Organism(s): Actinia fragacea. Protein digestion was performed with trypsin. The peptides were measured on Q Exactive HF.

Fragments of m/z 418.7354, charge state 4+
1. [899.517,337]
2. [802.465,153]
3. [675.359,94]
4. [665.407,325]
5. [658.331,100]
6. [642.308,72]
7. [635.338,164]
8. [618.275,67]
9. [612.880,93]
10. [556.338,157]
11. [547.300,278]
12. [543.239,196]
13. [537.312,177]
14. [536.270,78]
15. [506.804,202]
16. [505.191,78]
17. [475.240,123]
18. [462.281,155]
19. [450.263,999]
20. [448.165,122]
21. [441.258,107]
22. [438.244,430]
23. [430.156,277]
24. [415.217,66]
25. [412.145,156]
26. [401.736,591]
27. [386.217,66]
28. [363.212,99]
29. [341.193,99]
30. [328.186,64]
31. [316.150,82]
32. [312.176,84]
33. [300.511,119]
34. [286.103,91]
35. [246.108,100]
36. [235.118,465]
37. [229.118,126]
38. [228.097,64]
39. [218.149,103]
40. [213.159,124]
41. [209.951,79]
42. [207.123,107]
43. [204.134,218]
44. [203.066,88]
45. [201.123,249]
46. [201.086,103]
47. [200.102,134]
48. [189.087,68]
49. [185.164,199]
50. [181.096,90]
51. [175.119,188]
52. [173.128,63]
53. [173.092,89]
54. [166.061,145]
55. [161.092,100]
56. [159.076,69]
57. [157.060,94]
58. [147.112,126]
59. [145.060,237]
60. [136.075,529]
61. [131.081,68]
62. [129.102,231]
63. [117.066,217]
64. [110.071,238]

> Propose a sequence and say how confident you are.
SGTSDIVLPHKVPHGK (prob. 99%)

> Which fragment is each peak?
imm H = 110.071, a2 = 117.066, y1-H2O = 129.102, internal GT-CO = 131.081, b2 = 145.060, y1 = 147.112, internal GT = 159.076, internal TS-CO = 161.092, internal IV-CO = 185.164, internal TS = 189.087, internal DI-CO = 201.123, internal SD = 203.066, y2 = 204.134, internal PH-CO = 207.123, internal IV = 213.159, b3-H2O = 228.097, internal DI = 229.118, internal PH = 235.118, b3 = 246.108, y8+++ = 300.511, internal SDI = 316.150, internal DIV = 328.186, y3 = 341.193, internal PHK = 363.212, y7++ = 401.736, internal SDIV = 415.217, b5-H2O = 430.156, y4 = 438.244, b5 = 448.165, y8++ = 450.263, internal PHKV = 462.281, y9++ = 506.804, y5 = 537.312, b6-H2O = 543.239, y10++ = 556.338, y11++ = 612.880, b7-H2O = 642.308, y6 = 665.407, y7 = 802.465, y8 = 899.517

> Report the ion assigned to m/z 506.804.
The signal at m/z 506.804 corresponds to y9++, namely the last 9 residues (LPHKVPHGK), charge 2+.

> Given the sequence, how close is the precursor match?
Compared with the calculated m/z (418.7349), the error amounts to +1.2 ppm.

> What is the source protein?
DELTA-actitoxin-Ate1a (P61915, Actinia tenebrosa), residues 89 to 104.

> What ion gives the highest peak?
You are looking at y8++ at m/z 450.263, which corresponds to the last 8 residues (PHKVPHGK), charge 2+.